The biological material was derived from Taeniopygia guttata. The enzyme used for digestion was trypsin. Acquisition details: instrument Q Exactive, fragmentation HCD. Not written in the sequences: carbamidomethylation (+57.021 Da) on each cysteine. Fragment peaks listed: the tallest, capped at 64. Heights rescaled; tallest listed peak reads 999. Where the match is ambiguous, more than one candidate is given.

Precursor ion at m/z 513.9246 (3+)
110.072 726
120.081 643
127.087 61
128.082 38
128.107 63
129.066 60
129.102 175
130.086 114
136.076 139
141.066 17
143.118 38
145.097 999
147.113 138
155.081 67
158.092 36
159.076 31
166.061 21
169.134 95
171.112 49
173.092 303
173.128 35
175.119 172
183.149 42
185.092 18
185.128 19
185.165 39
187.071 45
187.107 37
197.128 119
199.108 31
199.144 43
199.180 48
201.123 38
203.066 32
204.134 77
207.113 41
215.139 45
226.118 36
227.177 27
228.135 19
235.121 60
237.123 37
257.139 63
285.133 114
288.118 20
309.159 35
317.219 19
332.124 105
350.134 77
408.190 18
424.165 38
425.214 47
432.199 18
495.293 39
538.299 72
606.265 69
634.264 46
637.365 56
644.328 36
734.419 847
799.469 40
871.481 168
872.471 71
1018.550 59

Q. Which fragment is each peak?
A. 110.072 -> Imm-H, 120.081 -> Imm-F, 136.076 -> Imm-Y, 145.097 -> a2, 155.081 -> b2-18, 158.092 -> y1-17, 159.076 -> int(AD-28), 169.134 -> int(PV-28), 173.092 -> b2, 173.128 -> int(IS-28), 175.119 -> y1, 187.071 -> int(AD), 197.128 -> int(PV), 201.123 -> int(IS), 203.066 -> int(DS), 235.121 -> int(HP), 257.139 -> int(FH-28), 285.133 -> int(FH), 288.118 -> b3, 332.124 -> int(DSF-18), 350.134 -> int(DSF), 408.190 -> y3-17, 425.214 -> y3, 538.299 -> y4, 637.365 -> y5, 734.419 -> y6, 871.481 -> y7, 1018.550 -> y8

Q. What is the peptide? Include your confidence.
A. TADSFFHPVISYR 99%